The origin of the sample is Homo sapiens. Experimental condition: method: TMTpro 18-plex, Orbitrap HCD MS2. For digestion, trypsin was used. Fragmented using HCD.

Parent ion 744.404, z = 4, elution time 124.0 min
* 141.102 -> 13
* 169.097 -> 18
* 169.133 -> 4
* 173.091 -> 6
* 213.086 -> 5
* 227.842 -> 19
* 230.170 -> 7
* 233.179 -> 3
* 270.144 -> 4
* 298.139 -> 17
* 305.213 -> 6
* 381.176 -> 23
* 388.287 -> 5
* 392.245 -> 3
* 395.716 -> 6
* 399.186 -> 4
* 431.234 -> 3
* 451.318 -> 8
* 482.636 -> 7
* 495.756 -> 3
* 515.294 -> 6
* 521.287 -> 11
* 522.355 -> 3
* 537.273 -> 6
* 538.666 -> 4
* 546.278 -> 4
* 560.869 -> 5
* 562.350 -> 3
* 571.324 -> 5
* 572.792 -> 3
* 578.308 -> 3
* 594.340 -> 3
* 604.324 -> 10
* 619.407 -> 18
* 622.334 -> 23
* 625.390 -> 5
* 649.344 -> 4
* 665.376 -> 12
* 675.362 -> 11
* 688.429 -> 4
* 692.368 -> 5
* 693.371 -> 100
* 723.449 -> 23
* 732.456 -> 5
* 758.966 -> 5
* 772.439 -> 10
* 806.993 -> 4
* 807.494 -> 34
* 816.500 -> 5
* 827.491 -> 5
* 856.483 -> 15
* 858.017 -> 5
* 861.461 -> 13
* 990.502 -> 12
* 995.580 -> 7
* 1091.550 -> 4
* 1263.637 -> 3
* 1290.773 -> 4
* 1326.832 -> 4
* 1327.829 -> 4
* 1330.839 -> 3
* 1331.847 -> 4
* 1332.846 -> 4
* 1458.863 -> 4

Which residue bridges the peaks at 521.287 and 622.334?
A gap of 101.047 fits threonine (T), residue mass 101.048.

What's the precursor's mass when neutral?
By the relation M = (m/z − 1.00728) × 4, M is 2973.587 Da.

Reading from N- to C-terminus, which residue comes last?
K = lysine.

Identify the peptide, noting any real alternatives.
{"(+304.21)-SETAPAETATPAPVEK(+304.21)S(+79.97)PAK(+304.21)": "confident, 99%"}

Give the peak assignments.
y1 (451.318); y2 (522.355); y3 (619.407); y8++ (772.439); y8+++ (515.294); y10++ (856.483); y10+++ (571.324); b1 (392.245); b2 (521.287); b3 (622.334); b4 (693.371); b6 (861.461); b7 (990.502); b8 (1091.550); b10 (1263.637); y4-H3PO4 (688.429); y5-H3PO4++ (560.869); y6-H3PO4++ (625.390); y6-H2O++ (665.376); y8-H3PO4++ (723.449); y9-H3PO4++ (758.966); y10-H3PO4++ (807.494); y11-H3PO4++ (858.017); b3-H2O (604.324); b4-H2O (675.362); a3 (594.340); AP-CO internal (141.102); AP internal (169.097); TA internal (173.091); TAP internal (270.144); PAE internal (298.139); ETAP internal (399.186); EK(+304.21) internal (562.350); whole tag (305.213)

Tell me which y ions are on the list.
y1, y2, y3, y8 and y10.

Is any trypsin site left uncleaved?
The missed-cleavage count is 1, with no cut after K16.

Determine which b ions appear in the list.
b1, b2, b3, b4, b6, b7, b8 and b10.

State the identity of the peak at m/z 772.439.
The annotation at m/z 772.439 is y8++, which stands for the last 8 residues (PVEKSPAK), charge 2+.